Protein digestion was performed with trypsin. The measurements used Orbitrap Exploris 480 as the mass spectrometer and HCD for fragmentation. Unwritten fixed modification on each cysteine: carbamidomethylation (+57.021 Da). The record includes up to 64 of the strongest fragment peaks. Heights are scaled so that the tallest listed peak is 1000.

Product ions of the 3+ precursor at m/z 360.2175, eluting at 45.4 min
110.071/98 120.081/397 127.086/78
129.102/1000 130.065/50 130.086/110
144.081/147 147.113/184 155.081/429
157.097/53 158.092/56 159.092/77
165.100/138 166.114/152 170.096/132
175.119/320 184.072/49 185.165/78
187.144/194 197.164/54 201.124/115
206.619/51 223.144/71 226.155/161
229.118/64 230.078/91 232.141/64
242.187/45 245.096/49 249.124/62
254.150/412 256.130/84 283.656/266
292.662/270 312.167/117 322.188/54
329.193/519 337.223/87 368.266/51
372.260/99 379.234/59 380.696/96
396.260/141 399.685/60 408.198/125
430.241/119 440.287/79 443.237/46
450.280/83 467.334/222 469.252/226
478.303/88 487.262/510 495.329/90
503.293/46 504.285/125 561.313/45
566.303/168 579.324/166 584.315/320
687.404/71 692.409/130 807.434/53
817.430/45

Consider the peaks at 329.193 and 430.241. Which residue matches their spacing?
Spacing 101.048 -> threonine (T), residue mass 101.048.

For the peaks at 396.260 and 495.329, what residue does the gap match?
Measured gap 99.069 versus residue mass 99.068: a match to valine (V).

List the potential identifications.
KIPGVPGTPGR - confident, 99%

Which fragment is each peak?
ion	m/z
y1 +R	175.119
y2 +G	232.141
y3 +P	329.193
y3²⁺	165.100
y4 +T	430.241
y5 +G	487.262
y6 +P	584.315
y6²⁺	292.662
b2 +KI	242.187
b4 +PG	396.260
b5 +V	495.329
y1-NH3	158.092
y3-NH3	312.167
y4-H2O²⁺	206.619
y5-H2O	469.252
y6-H2O	566.303
y6-H2O²⁺	283.656
b4-NH3	379.234
b5-NH3	478.303
a4	368.266
a5	467.334
PGV internal	254.150
PGT internal	256.130

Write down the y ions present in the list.
y1, y2, y3, y4, y5 and y6.

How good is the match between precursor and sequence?
The calculated m/z comes out at 360.2171, for an error of +1.1 ppm.